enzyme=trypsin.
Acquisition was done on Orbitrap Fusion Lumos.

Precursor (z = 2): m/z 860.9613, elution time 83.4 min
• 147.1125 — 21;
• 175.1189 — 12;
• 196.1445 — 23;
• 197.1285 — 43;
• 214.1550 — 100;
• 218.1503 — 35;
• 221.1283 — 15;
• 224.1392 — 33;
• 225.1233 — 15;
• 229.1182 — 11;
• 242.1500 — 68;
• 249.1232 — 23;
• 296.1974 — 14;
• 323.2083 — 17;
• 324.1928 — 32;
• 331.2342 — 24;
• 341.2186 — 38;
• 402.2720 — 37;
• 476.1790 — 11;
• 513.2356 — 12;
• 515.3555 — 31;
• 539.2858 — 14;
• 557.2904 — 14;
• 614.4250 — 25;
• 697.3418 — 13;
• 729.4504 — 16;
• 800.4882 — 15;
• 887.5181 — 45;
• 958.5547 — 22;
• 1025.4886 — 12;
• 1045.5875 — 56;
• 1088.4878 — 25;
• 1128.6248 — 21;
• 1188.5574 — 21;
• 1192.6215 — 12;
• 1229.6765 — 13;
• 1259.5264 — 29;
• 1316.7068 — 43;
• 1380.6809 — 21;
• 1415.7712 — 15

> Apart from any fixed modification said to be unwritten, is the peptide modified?
Yes. Modification(s): oxidation on M6.

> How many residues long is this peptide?
17 amino acid residues.

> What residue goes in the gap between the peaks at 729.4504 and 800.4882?
The peaks are 71.0378 apart, matching alanine (A) with residue mass 71.0371.

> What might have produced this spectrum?
QLVSTM[+15.9949]SASADVLALAK
Est. probability: 99%

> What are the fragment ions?
a2 = 214.1550, b2 = 242.1500, y11 = 1045.5875, y9 = 887.5181, y14-CH4SO = 1316.7068, b3 = 341.2186, y4 = 402.2720, y2 = 218.1503, b2-H2O = 224.1392, b3-NH3 = 324.1928, y5 = 515.3555, y6 = 614.4250, y3 = 331.2342, y10 = 958.5547, b12-H2O = 1188.5574, y1 = 147.1125, y12-CH4SO = 1128.6248, b3-H2O = 323.2083, y7 = 729.4504, b2-NH3 = 225.1233, y15-CH4SO = 1415.7712, y8 = 800.4882, y13-CH4SO = 1229.6765, y12 = 1192.6215

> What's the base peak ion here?
Assignment for m/z 214.1550: a2, i.e. the first 2 residues (QL), charge 1+, minus CO.

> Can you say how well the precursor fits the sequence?
The calculated m/z is 860.9611, so the error is +0.2 ppm.